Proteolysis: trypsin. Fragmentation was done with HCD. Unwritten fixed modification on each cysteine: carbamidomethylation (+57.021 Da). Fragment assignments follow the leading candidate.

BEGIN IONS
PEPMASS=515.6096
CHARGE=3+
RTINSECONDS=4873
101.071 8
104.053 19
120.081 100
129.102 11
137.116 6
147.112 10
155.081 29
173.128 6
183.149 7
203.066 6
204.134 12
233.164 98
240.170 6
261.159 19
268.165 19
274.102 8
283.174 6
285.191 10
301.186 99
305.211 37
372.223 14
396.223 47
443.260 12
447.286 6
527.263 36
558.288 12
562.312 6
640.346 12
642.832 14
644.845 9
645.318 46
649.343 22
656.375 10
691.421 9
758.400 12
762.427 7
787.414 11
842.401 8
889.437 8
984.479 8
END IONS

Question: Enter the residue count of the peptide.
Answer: Its length is 15 residues.

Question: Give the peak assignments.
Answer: 147.112 y1+ | 204.134 y2+ | 301.186 y3+ | 372.223 y4+ | 443.260 y5+ | 558.288 y6+ | 645.318 y7+ | 758.400 y8+ | 889.437 y9+ | 642.832 y13++ | 261.159 b2+ | 656.375 b6+ | 787.414 b7+ | 129.102 y1-H2O+ | 283.174 y3-H2O+ | 233.164 a2+ | 155.081 int(PG) | 203.066 int(SD) | 268.165 int(IPG) | 274.102 int(SDA) | 396.223 int(PGLQ) | 527.263 int(PGLQM) | 640.346 int(PGLQML) | 101.071 Imm-Q | 104.053 Imm-M | 120.081 Imm-F

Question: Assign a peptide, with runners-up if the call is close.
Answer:
- FIPGLQMLSDAAPGK	99%

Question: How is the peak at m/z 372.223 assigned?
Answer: Identity of m/z 372.223: y4+ - the last 4 residues (APGK), charge 1+.

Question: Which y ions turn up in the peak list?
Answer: y1, y2, y3, y4, y5, y6, y7, y8, y9 and y13.

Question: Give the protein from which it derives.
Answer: Dimethyladenosine transferase 1, mitochondrial (TFB1M, Q8WVM0), residues 90 to 104.